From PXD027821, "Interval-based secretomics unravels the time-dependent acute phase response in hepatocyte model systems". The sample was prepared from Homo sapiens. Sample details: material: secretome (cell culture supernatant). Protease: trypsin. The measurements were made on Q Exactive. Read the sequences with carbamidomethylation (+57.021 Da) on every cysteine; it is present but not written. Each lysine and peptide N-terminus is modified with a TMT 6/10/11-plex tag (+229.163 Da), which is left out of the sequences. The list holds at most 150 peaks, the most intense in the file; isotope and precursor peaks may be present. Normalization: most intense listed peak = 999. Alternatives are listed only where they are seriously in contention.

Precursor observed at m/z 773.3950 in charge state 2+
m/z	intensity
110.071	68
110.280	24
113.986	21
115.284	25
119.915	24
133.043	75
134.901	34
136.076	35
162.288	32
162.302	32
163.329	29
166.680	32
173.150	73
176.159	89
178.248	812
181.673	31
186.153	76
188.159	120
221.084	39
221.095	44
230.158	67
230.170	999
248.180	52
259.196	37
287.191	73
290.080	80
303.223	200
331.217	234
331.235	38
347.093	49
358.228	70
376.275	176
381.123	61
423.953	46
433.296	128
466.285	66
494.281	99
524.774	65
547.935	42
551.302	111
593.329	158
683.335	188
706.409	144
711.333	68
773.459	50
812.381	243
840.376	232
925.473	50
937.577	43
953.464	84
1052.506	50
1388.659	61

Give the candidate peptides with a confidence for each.
#1 TYGCELCGK | 0.99

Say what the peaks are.
| m/z | ion |
|---|---|
| 376.275 | y(1) |
| 433.296 | y(2) |
| 593.329 | y(3) |
| 706.409 | y(4) |
| 1052.506 | y(7) |
| 331.217 | b(1) |
| 494.281 | b(2) |
| 551.302 | b(3) |
| 711.333 | b(4) |
| 840.376 | b(5) |
| 953.464 | b(6) |
| 303.223 | a(1) |
| 466.285 | a(2) |
| 683.335 | a(4) |
| 812.381 | a(5) |
| 381.123 | internal YGC |
| 133.043 | immonium C(cam) |
| 136.076 | immonium Y |
| 230.170 | whole tag |

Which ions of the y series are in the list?
y1, y2, y3, y4 and y7.

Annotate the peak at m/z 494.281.
The signal at m/z 494.281 is annotated b(2): the first 2 residues (TY), charge 1+.

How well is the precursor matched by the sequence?
Expected m/z 773.3939; deviation +1.4 ppm.

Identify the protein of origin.
Zinc finger and BTB domain-containing protein 16 (ZBTB16, Q05516), residues 431 to 439.